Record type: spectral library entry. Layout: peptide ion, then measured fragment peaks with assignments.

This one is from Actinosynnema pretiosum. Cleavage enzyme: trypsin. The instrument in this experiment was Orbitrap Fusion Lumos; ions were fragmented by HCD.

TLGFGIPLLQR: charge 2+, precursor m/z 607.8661
pk 101.070 7 imm. Q
pk 102.054 6
pk 110.071 12
pk 120.081 19 imm. F
pk 126.127 37
pk 127.131 52
pk 129.102 9
pk 136.075 8
pk 143.117 13
pk 159.092 7
pk 175.118 26 y1
pk 177.102 6 internal GF-CO
pk 183.148 9 internal IP-CO
pk 187.144 100 a2
pk 205.097 8 internal GF
pk 211.143 23 internal IP
pk 212.103 6
pk 215.138 27 b2
pk 226.163 24
pk 242.149 11 internal LQ
pk 254.149 6 b3-H2O
pk 262.117 14 internal GFG
pk 272.159 17 b3
pk 283.184 6
pk 286.149 9 y2-NH3
pk 294.182 6
pk 324.228 8 internal IPL
pk 354.221 13
pk 372.266 19
pk 399.235 6 y3-NH3
pk 418.249 12
pk 430.737 6
pk 437.259 7
pk 446.247 24
pk 452.269 7
pk 455.266 26
pk 456.277 8
pk 471.336 8
pk 516.259 12
pk 551.323 8
pk 566.356 6
pk 619.388 10
pk 626.396 94 y5
pk 648.386 15
pk 656.388 19
pk 690.435 9
pk 706.397 17
pk 739.482 9 y6
pk 745.436 26
pk 746.435 26
pk 747.449 10
pk 757.428 7
pk 758.438 8
pk 785.426 40
pk 791.474 19
pk 796.506 42 y7
pk 810.445 7
pk 899.501 7
pk 917.498 9
pk 939.483 7
pk 943.572 15 y8
pk 961.583 6
pk 1000.590 94 y9
pk 1018.592 10
Match confidence: secure, 99%

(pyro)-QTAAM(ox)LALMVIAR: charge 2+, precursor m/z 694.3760
pk 101.070 8 imm. Q
pk 110.070 6
pk 120.081 13
pk 126.127 33
pk 127.131 43
pk 129.101 9
pk 136.075 6
pk 158.092 5 y1-NH3
pk 159.091 7
pk 175.118 22 y1
pk 185.127 6
pk 195.076 6 b2-H2O
pk 217.063 5
pk 226.163 30
pk 231.060 6
pk 238.117 20
pk 240.097 11
pk 241.081 18
pk 246.156 14 y2
pk 258.107 22
pk 266.113 23 b3-H2O
pk 284.123 38 b3
pk 297.235 14
pk 316.165 8 internal ALM
pk 325.230 34
pk 327.165 33 a4
pk 332.162 5 internal AM(ox)L
pk 355.160 100 b4
pk 359.240 8 y3
pk 367.234 6
pk 372.266 6
pk 410.202 7
pk 438.313 22
pk 458.310 10 y4
pk 475.269 5
pk 484.274 7
pk 486.201 15
pk 489.263 8
pk 495.336 35
pk 502.196 11 b5
pk 541.346 10
pk 566.411 8
pk 589.347 7 y5
pk 594.403 24
pk 595.410 26
pk 599.289 6
pk 654.429 24
pk 702.433 18 y6
pk 709.432 28
pk 725.465 60
pk 773.466 22 y7
pk 789.469 14
pk 824.460 47
pk 825.460 69
pk 838.549 44
pk 886.549 19 y8
pk 902.543 7
pk 907.494 6
pk 908.494 7
pk 967.534 5
pk 969.591 25 y9-CH4SO
pk 977.525 7
pk 994.534 5
pk 995.525 9
Match confidence: secure, 99%